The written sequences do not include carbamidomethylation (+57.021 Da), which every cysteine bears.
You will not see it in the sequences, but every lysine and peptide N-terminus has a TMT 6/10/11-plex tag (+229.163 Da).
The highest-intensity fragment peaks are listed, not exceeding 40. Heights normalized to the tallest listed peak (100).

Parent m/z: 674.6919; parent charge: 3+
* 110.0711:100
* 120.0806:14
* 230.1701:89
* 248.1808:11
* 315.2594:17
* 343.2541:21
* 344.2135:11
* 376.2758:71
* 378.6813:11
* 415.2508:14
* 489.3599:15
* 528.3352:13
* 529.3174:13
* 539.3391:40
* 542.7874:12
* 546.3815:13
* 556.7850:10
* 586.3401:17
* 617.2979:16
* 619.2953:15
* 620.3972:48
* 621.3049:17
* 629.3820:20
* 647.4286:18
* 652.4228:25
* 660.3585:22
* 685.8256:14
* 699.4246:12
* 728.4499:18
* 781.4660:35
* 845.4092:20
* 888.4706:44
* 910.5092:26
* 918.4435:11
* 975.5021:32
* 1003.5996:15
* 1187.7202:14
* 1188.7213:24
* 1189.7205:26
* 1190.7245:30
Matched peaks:
376.2758 → y1 +K
539.3391 → y2 +Y
652.4228 → y3 +L
781.4660 → y4 +E
910.5092 → y5 +E
529.3174 → b3 +EGL
660.3585 → b4 +M
888.4706 → b6 +LD
975.5021 → b7 +S
556.7850 → b8^2 +H
621.3049 → b9^2 +E
685.8256 → b10^2 +E
110.0711 → imm(H)
230.1701 → whole tag
Proposed sequence: EGLMLDSHEELYK
Chance of being right: 0.99
Modified residues: only the fixed ones; Monoisotopic mass: 2021.0545 Da; Explained intensity: 54%; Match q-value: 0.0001; Measured neutral mass: 2021.054 Da

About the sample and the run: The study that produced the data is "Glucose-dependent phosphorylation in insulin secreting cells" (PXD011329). The origin of the sample is Rattus norvegicus. Sample conditions: strain: INS-1E; material: cell lysate; medium: Krebs-Ringer bicarbonate HEPES buffer; multiplexed conditions: high glucose 16.7 mM and low glucose 2.5 mM at 5, 30 and 60 min. Digestion of the proteins employed trypsin. What were the spectra measured on? LTQ Orbitrap Elite.